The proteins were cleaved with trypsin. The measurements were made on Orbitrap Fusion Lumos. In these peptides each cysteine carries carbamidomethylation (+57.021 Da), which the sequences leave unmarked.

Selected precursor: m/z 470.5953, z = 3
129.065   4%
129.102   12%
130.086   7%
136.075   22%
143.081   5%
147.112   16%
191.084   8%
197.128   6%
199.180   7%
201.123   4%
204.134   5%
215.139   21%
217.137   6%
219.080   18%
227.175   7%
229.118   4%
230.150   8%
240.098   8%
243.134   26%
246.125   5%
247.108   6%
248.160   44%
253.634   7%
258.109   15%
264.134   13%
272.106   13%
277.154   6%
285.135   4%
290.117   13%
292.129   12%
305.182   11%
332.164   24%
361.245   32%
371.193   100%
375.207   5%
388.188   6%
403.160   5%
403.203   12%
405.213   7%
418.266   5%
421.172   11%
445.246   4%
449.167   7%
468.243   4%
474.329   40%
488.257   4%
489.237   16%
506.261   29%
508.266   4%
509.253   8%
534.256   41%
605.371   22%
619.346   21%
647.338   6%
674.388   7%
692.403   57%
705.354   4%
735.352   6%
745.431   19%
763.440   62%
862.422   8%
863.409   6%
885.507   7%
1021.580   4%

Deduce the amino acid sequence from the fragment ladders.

From precursor m/z 470.5953 and charge 3+, the neutral mass comes to 1408.764 Da.

y series read C-terminus first; origin at water plus a proton (19.018):
y1 147.112: +128.094 = K
y2 248.160: +101.048 = T
y3 361.245: +113.085 = L/I
y4 474.329: +113.084 = L/I
y5 605.371: +131.042 = M
y6 692.403: +87.032 = S
y7 763.440: +71.037 = A
Interval from the last y ion to the full peptide (MH+): 646.33 = unidentified residues

From the N-terminus, the b series, with one proton (1.007) as its origin:
b2 243.134: +242.127 = a gap that fits E + L/I, or K + N (order open)
b3 371.193: +128.059 = Q
b4 534.256: +163.063 = Y
b5 647.338: +113.082 = L/I

Putting the steps together: [242.127 Da]QYLASMLLTK. This is not a full sequence. L = Leu or Ile.

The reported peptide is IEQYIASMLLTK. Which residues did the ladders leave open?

242.127 = IE (calculated 242.127)
Whole peptide: calculated 1408.764 Da, measured 1408.764.

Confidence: confident, 99%
Interpreted peaks: y1-18 at 129.102; y1-17 at 130.086; immonium Y at 136.075; y1 at 147.112; int(SM-28) at 191.084; int(LL-28) at 199.180; a2 at 215.139; int(SM) at 219.080; int(LL) at 227.175; y2-18 at 230.150; int(EQ-18) at 240.098; b2 at 243.134; y2 at 248.160; int(EQ) at 258.109; int(QY-28) at 264.134; int(ASM-18) at 272.106; int(YI) at 277.154; int(ASM) at 290.117; int(QY) at 292.129; int(SML) at 332.164; y3 at 361.245; b3 at 371.193; int(EQY-18) at 403.160; int(IASM) at 403.203; int(QYI) at 405.213; int(EQY) at 421.172; int(SMLL) at 445.246; y4 at 474.329; a4 at 506.261; b4 at 534.256; y5 at 605.371; a5 at 619.346; b5 at 647.338; y6-18 at 674.388; y6 at 692.403; y7-18 at 745.431; y7 at 763.440; y9-18 at 1021.580